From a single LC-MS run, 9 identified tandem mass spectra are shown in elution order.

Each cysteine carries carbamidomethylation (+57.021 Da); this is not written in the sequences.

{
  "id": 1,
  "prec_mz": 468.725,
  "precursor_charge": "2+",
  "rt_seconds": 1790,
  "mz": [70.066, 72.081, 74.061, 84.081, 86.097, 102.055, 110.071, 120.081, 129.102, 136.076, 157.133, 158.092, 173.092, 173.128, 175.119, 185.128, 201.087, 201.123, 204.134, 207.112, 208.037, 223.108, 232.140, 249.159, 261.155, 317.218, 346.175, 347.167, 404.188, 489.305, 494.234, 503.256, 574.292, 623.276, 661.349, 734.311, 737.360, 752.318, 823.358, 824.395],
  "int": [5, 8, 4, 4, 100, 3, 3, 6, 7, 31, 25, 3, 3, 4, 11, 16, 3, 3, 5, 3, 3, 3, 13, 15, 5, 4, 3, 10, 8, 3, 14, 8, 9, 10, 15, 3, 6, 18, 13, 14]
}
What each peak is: 86.097: imm(L/I), 102.055: imm(E), 120.081: imm(F), 157.133: a2, 158.092: y1-NH3, 173.092: int. AE-CO, 175.119: y1, 185.128: b2, 201.087: int. AE, 347.167: y3, 494.234: y4, 623.276: y5, 734.311: y6-H2O, 752.318: y6, 823.358: y7
What it could be:
  LAEEFGDR (prob. 99%)
Elemental formula: C40H61N11O15; Calculated monoisotopic mass: 935.4349 Da; Bond coverage: 6 of 7
Probable co-eluting peptide: LSYAVGDGR, charge 2, m/z 469.24; its peaks: 201.123: b2, 232.140: y2, 404.188: y4, 503.256: y5, 574.292: y6, 737.360: y7

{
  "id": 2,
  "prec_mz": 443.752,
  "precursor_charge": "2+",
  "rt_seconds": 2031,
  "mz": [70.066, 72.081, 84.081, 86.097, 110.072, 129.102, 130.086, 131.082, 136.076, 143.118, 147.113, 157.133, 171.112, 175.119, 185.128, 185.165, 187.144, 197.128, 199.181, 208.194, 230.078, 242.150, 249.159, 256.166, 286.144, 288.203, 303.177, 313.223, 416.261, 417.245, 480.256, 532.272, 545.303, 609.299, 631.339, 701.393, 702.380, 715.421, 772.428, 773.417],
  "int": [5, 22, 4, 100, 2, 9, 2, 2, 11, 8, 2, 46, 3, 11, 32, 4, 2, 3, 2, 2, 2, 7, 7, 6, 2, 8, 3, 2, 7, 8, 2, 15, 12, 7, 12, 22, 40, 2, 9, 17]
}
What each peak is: 72.081: imm(V), 86.097: imm(L/I), 143.118: int. AV-CO, 157.133: a2, 171.112: int. AV, 175.119: y1, 185.128: b2, 242.150: int. AAV, 256.166: b3, 288.203: y2, 417.245: y3, 532.272: y4, 631.339: y5, 702.380: y6, 773.417: y7
What it could be:
  LAAVDELR (prob. 99%)
Elemental formula: C38H67N11O13; Calculated monoisotopic mass: 885.4920 Da; Bond coverage: 7 of 7

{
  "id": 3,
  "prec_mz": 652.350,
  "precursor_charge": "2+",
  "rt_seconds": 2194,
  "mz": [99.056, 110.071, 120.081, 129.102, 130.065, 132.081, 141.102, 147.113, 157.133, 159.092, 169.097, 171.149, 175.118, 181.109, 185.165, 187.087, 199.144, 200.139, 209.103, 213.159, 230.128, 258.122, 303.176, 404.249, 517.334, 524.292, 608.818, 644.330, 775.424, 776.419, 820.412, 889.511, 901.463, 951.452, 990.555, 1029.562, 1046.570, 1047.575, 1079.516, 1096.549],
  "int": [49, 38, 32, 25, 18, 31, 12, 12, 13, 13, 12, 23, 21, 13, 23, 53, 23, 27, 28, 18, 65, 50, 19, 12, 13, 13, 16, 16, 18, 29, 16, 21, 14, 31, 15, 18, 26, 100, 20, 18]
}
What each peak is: 129.102: y1-H2O, 147.113: y1, 159.092: imm(W), 230.128: a2, 258.122: b2, 404.249: y3, 517.334: y4, 775.424: y6, 1046.570: y9
What it could be:
  AWGTIEELKEK (prob. 98%)
Elemental formula: C59H94N14O19; Calculated monoisotopic mass: 1302.6820 Da; Bond coverage: 5 of 10

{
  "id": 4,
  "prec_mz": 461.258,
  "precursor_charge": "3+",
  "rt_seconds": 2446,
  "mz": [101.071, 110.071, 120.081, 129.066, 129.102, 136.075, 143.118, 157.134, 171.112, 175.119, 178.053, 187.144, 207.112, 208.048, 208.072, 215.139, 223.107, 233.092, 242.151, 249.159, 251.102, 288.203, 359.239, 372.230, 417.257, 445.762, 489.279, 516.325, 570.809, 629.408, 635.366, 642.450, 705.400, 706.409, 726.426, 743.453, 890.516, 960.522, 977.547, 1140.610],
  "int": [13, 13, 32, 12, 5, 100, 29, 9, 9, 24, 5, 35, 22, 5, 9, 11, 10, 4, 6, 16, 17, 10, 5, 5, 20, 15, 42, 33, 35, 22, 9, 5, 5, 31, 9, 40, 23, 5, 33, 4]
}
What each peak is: 101.071: a2, 120.081: imm(F), 129.066: b2, 136.075: imm(Y), 143.118: int. GL-CO, 171.112: int. GL, 175.119: y1, 223.107: int. YS-CO, 233.092: int. YS-H2O, 242.151: b3, 251.102: int. YS, 372.230: y6++, 417.257: y3, 445.762: y7++, 489.279: y8++, 516.325: y4, 570.809: y9++, 629.408: y5, 726.426: y6-NH3, 743.453: y6, 890.516: y7, 960.522: y8-NH3, 977.547: y8, 1140.610: y9
What it could be:
  AGLYSFNLVNKR (prob. 99%)
Elemental formula: C63H100N18O17; Calculated monoisotopic mass: 1380.7514 Da; Bond coverage: 9 of 11

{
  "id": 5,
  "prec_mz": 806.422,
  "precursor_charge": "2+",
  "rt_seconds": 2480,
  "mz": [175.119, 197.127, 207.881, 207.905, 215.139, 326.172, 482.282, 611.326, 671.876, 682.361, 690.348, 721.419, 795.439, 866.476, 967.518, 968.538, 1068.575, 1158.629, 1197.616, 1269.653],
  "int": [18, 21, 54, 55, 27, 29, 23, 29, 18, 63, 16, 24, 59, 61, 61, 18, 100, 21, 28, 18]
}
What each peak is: 175.119: y1, 197.127: b2-H2O, 215.139: b2, 326.172: b3-H2O, 482.282: y4, 611.326: y5, 682.361: y6, 690.348: y13-H2O++, 795.439: y7, 866.476: y8, 967.518: y9, 1068.575: y10, 1197.616: y11
What it could be:
  LTEAETTALAELGHR (prob. 99%)
Elemental formula: C68H114N20O25; Calculated monoisotopic mass: 1610.8264 Da; Bond coverage: 10 of 14

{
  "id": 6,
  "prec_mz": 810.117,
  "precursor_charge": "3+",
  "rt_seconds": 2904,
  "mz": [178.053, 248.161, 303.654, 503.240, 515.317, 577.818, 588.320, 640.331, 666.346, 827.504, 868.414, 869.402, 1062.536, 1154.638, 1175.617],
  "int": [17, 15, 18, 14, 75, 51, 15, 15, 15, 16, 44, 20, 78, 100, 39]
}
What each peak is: 248.161: y2, 515.317: y5, 577.818: y11++, 588.320: b10++, 640.331: int. PTENVV, 827.504: y8, 1062.536: b9, 1154.638: y11, 1175.617: b10
What it could be:
  YTVLKDDLNIVPTENVVPAVTK (prob. 90%)
Elemental formula: C110H182N26O35; Calculated monoisotopic mass: 2427.3261 Da; Bond coverage: 6 of 21

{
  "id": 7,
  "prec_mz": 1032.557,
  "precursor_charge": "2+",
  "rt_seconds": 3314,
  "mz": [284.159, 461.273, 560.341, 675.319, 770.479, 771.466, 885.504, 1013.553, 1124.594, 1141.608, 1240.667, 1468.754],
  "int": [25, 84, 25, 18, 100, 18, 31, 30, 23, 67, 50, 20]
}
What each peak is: 284.159: b3-H2O, 461.273: y4, 560.341: y5, 770.479: y7, 885.504: y8, 1013.553: y9, 1124.594: y10-NH3, 1141.608: y10
What it could be:
  LSTFFDLVQQDPIVSQVK (prob. 90%)
Elemental formula: C95H150N22O29; Calculated monoisotopic mass: 2063.0939 Da; Bond coverage: 6 of 17

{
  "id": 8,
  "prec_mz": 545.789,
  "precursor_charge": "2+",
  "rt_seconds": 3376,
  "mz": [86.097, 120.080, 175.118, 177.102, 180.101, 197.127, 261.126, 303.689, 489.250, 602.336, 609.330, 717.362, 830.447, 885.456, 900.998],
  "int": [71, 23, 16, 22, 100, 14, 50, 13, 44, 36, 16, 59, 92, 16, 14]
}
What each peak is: 86.097: imm(L/I), 175.118: y1, 197.127: b2-CH4SO, 261.126: b2, 489.250: y4, 602.336: y5, 717.362: y6, 830.447: y7
What it could be:
  LM[Oxidation]LDIAGWR (prob. 99%)
Elemental formula: C49H79N13O13S; Calculated monoisotopic mass: 1089.5641 Da; Bond coverage: 5 of 8

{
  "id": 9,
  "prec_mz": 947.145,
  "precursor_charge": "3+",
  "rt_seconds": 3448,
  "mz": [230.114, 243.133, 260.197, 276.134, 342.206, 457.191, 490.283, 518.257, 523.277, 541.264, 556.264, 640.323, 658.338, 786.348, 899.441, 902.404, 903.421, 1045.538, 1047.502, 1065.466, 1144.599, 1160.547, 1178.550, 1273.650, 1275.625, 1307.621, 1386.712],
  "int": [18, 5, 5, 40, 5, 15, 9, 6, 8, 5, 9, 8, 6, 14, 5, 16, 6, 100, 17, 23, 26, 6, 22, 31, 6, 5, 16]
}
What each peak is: 230.114: b2, 243.133: int. IE, 260.197: y2, 276.134: int. FQ, 457.191: int. PTEE, 490.283: y4, 518.257: int. FQIE, 523.277: y9++, 541.264: b5-H2O, 640.323: b6-H2O, 658.338: b6, 902.404: b8, 1045.538: y9, 1065.466: b9, 1144.599: y10, 1160.547: b10-H2O, 1178.550: b10, 1273.650: y11, 1307.621: b11-H2O, 1386.712: y12
What it could be:
  TQTLDVEDYIFQIEVPTEEVTEIK (prob. 90%)
Elemental formula: C127H199N27O46; Calculated monoisotopic mass: 2838.4063 Da; Bond coverage: 11 of 23

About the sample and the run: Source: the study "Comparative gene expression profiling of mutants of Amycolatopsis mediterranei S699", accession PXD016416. The sample is from Amycolatopsis mediterranei S699. Sample details: material: cells. Digestion: trypsin. Instrument | Q Exactive.